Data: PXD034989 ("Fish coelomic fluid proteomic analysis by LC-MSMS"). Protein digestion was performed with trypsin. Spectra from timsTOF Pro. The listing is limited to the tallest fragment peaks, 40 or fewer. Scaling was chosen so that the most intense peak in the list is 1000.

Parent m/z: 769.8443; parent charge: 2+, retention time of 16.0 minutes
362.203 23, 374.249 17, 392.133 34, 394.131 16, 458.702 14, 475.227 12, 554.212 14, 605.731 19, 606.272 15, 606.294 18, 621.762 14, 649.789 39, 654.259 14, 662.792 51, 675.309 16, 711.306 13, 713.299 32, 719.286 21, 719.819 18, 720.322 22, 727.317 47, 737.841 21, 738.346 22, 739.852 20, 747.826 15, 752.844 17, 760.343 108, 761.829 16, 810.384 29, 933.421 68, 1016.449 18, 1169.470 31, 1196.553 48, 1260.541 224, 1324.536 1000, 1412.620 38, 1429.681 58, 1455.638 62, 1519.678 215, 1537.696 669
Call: ITPM[+15.9949]M[+15.9949]PETEDSQK (0.90)
Modifications: oxidation on M4 and oxidation on M5
Molecular formula: C62H103N15O26S2
Theoretical neutral mass: 1537.6640 Da
Precursor mass error: +6.5 ppm
Bonds covered: 5 of 12
Residues the ladder does not order: P3-M5, P6-T8, E9-D10, S11-K13
Explained peaks: y3 at 362.203; y11 at 1324.536; y12^2+ at 713.299; b5 at 606.272; b8 at 933.421; y8-17^2+ at 458.702; y9-64 at 1016.449; y10-17^2+ at 605.731; y11-64 at 1260.541; y11-17^2+ at 654.259; prec-64^2+ at 737.841; int PM[+15.9949]M[+15.9949] at 392.133; prec-64^2+ M+1 at 738.346